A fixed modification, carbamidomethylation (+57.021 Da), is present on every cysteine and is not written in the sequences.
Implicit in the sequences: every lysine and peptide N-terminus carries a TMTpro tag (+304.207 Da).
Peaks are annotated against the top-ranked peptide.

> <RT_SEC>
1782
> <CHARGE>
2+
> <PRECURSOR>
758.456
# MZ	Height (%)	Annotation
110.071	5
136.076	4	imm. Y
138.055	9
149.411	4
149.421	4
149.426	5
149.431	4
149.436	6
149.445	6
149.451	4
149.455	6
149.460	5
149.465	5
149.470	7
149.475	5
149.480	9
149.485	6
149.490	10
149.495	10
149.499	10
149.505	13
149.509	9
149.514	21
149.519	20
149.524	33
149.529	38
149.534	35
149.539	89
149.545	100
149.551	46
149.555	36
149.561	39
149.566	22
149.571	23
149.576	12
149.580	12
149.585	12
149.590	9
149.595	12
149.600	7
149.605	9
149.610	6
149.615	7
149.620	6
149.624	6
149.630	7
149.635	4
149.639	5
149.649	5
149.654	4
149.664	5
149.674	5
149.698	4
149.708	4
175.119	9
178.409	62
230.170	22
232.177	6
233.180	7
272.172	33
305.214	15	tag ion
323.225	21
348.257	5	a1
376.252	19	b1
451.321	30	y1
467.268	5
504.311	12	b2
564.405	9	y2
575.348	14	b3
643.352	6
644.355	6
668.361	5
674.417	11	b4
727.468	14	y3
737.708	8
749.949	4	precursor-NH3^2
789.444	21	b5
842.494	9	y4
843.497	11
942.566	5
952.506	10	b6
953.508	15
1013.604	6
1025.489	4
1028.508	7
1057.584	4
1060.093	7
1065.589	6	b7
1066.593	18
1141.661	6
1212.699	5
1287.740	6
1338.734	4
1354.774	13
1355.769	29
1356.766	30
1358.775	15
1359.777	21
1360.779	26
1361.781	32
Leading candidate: AQAVDYIK (highly likely)
Molecular formula: C57[13C]14H116N12[15N]4O19; Calculated monoisotopic mass: 1514.8954 Da; Matched intensity: 13%; Species: Homo sapiens; Observed mass: 1514.897 Da; Order taken from the database: none

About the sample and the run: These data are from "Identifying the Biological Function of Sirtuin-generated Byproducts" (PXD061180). The sample was taken from Homo sapiens. Sample conditions: strain: HCT116; material: cell lysate; extract: soluble fraction after 48-58 °C heat gradient; multiplexed treatments: water control, O-acetyl-ADP-ribose, ADP-ribose, nicotinamide, NAD, AMP (1 mM each). Protein cleavage by trypsin. The instrument was Orbitrap Fusion Lumos, and the fragmentation method was HCD.